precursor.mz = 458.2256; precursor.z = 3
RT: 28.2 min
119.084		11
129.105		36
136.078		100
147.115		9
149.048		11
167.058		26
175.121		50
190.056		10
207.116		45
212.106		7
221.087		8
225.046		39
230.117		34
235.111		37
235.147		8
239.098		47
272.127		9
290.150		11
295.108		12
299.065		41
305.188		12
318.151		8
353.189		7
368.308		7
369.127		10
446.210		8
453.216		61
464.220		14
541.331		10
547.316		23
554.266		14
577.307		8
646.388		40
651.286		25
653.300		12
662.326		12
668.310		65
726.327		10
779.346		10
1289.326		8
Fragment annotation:
| m/z | ion |
|---|---|
| 175.121 | y1 +R |
| 290.150 | y2 +D |
| 453.216 | y3 +Y |
| 554.266 | y4 +T |
| 668.310 | y5 +N |
| 235.111 | b2 +YA |
| 464.220 | b4 +TQ |
| 577.307 | b5 +L |
| 651.286 | y5-NH3 |
| 779.346 | y6-NH3 |
| 318.151 | b3-H2O |
| 446.210 | b4-H2O |
| 207.116 | a2 |
| 212.106 | internal-TQ-H2O |
| 230.117 | internal-TQ |
| 136.078 | immonium Y |
Likeliest peptide: YATQLQNTYDR [0.99]
Mods: none | Chemical formula: C59H89N17O21 | Calculated mass: 1371.6419 Da | Protein match: Signal transducer and activator of transcription 5B (STAT5B, P51692) | Species: Homo sapiens | Precursor neutral mass: 1371.655 Da | Stretches of unproven order: Y1-A2, T3-Q4

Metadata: The sample analysed here came from Homo sapiens. Which fragmentation method? HCD.